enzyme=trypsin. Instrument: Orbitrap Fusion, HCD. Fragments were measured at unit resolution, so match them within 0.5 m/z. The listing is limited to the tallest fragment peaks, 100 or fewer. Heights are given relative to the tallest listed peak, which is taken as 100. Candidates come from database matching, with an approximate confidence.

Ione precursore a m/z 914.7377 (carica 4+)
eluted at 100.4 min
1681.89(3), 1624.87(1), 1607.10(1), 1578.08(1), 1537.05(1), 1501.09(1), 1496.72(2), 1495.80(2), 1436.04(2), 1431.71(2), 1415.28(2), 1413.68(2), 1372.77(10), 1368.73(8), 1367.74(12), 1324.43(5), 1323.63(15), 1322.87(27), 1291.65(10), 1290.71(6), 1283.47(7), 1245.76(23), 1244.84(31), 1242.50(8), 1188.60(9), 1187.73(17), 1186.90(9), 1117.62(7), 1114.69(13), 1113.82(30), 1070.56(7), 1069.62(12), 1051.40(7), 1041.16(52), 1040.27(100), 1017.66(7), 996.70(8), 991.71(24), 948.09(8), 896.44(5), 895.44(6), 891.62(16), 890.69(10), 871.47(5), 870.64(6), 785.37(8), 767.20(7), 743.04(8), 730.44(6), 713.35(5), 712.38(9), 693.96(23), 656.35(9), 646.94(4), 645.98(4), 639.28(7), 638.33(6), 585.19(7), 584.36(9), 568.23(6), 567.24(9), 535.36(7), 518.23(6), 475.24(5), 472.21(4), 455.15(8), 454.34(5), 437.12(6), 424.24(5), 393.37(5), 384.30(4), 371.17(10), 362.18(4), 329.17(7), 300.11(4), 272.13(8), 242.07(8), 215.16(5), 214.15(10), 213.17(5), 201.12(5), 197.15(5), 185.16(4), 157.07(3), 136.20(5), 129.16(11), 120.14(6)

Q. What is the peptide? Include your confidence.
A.
1) QLETLAEQVGVDFFPSDVGQKPVDIVNAALKEAK (prob. 99%)

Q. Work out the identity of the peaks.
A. 120.14 (Imm-F); 129.16 (y1-H2O); 201.12 (y2-NH3); 214.15 (a2); 242.07 (b2); 329.17 (y3-H2O); 371.17 (b3); 454.34 (b4-H2O); 455.15 (b4-NH3); 472.21 (b4); 475.24 (y4); 567.24 (b5-H2O); 638.33 (b6-H2O); 639.28 (b6-NH3); 656.35 (b6); 693.96 (y20(3+)); 712.38 (y7-H2O); 730.44 (y7); 743.04 (y21(3+)); 785.37 (b7); 890.69 (y17(2+)); 895.44 (b8-H2O); 948.09 (y18(2+)); 991.71 (y19(2+)); 1040.27 (y20(2+)); 1069.62 (b10); 1070.56 (b10 iso1); 1113.82 (y21(2+)); 1186.90 (y22(2+)); 1244.84 (y23(2+)); 1283.47 (b12); 1291.65 (b24-H2O(2+)); 1322.87 (y25(2+)); 1367.74 (y13); 1368.73 (y13 iso1); 1495.80 (y14); 1496.72 (y14 iso1)

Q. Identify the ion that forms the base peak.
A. You are looking at y20(2+) at m/z 1040.27, which corresponds to the last 20 residues (PSDVGQKPVDIVNAALKEAK), charge 2+.

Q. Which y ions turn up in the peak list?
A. y4, y7, y13, y14, y17, y18, y19, y20, y21, y22, y23 and y25.

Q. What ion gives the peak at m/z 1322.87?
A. For m/z 1322.87, the assignment is y25(2+): the last 25 residues (GVDFFPSDVGQKPVDIVNAALKEAK), charge 2+.

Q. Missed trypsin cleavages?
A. Count: 1. Location: after K31.